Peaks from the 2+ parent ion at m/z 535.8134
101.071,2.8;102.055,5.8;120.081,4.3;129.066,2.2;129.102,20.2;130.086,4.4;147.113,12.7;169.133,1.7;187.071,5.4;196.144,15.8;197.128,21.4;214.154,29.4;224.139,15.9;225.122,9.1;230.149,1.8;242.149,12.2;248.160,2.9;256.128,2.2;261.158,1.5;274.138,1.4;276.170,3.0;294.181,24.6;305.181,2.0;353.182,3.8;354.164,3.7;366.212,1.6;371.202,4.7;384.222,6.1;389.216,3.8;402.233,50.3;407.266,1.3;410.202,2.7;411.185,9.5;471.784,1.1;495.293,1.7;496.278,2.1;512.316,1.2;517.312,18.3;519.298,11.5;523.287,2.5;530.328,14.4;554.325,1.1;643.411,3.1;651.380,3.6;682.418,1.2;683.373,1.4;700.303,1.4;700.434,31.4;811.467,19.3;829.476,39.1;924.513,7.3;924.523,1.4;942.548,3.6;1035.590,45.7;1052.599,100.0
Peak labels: y1 (147.113); y2 (248.160); y3 (305.181); y4 (402.233); y5 (530.328); y6 (643.411); y7 (700.434); y8 (829.476); y9^2 (471.784); b2 (242.149); b9 (924.513); y1-H2O (129.102); y1-NH3 (130.086); y2-H2O (230.149); y4-H2O (384.222); y5-H2O (512.316); y7-H2O (682.418); y8-H2O (811.467); b2-H2O (224.139); b2-NH3 (225.122); b3-H2O (353.182); b3-NH3 (354.164); b4-H2O (410.202); b4-NH3 (411.185); b5-H2O (523.287); b6-H2O (651.380); a1 (101.071); a2 (214.154); internal EG (187.071); internal PGT (256.128); imm E (102.055)
Top candidate: QLEGLKPGTK
Assignment confidence: firm, 99%
Modifications: none
Elemental formula: C47H83N13O15
Monoisotopic mass: 1069.6132 Da
Mass error: -0.9 ppm
Explained intensity: 54%
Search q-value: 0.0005
Residues whose order the peaks leave open: none

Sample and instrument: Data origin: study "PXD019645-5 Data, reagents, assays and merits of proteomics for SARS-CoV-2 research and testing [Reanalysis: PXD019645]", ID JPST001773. Protein cleavage by trypsin. Analysis was carried out on Orbitrap Fusion Lumos.